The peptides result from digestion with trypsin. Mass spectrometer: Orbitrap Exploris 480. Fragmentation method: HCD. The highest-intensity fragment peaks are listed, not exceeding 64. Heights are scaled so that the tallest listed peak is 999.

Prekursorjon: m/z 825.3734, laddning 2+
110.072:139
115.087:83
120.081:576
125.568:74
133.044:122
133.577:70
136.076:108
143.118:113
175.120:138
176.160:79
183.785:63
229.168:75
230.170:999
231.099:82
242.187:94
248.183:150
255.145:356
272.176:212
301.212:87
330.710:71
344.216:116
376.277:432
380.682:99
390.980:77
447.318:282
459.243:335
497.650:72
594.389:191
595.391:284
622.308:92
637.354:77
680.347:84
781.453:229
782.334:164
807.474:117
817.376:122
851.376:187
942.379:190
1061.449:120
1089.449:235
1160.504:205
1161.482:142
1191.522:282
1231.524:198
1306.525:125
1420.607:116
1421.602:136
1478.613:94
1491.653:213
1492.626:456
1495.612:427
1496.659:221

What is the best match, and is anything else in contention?
[TMT6plex]-NDYC[Carbamidomethyl]C[Carbamidomethyl]FAAFPR
Match probability: 99%

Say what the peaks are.
y1 at 175.12 | y2 at 272.18 | y9 at 1191.52 | y10 at 1306.53 | b1 at 344.22 | b2 at 459.24 | b3 at 622.31 | b4 at 782.33 | b5 at 942.38 | b6 at 1089.45 | b8 at 1231.52 | y2-17 at 255.15 | y7-17 at 851.38 | a6 at 1061.45 | Imm-F at 120.08 | Imm-C(cam) at 133.04 | Imm-Y at 136.08 | tag ion at 230.17

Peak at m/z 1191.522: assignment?
m/z: 1191.522 | Ion: y9 | Description: the last 9 residues (YCCFAAFPR), charge 1+

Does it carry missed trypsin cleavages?
No, none.

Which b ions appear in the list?
b1, b2, b3, b4, b5, b6 and b8.

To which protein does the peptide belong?
Neural cell adhesion molecule L1-like protein (CHL1, O00533), residues 200 to 210.